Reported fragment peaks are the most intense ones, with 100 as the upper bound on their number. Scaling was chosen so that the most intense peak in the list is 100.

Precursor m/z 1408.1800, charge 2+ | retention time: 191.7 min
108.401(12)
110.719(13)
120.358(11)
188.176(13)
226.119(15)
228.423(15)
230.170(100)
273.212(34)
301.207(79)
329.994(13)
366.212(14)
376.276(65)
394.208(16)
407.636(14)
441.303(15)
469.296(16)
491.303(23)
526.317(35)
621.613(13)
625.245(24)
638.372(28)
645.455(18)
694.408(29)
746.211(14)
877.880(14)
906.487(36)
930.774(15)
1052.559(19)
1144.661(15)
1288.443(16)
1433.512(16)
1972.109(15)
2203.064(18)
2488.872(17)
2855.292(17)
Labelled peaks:
ion	m/z
int. PAG	226.119
intact tag	230.170
a1	273.212
b1	301.207
y1	376.276
int. PAGPA	394.208
a3	441.303
b3	469.296
y2	491.303
b4	526.317
int. PDAPED	625.245
y3	638.372
b6	694.408
b8	906.487
y6	1052.559
Top candidate: [TMT6plex]-APAGPAPDAPEDAGDSDEWVFDK[TMT6plex]
Estimated probability: 90%
PTMs: a TMT 6/10/11-plex tag on the N-terminus and a TMT 6/10/11-plex tag on K23; Formula: C119[13C]8H185N27[15N]2O43; Theoretical neutral mass: 2814.3390 Da; Mass error: +2.3 ppm; Intensity explained: 65%; Protein: Myosin-binding protein C, cardiac-type (MYBPC3, A0A5F9D9Z5); Species: Oryctolagus cuniculus; Measured neutral mass: 2814.345 Da

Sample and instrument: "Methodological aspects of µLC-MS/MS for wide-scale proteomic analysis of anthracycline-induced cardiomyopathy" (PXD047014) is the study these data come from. The specimen is from Oryctolagus cuniculus. Sample details: strain: New Zealand White; material: left ventricular myocardium; tmt channels: daunorubicin-treated and saline control, 3 animals each. Digested with trypsin. Spectra from Q Exactive, fragmentation method HCD.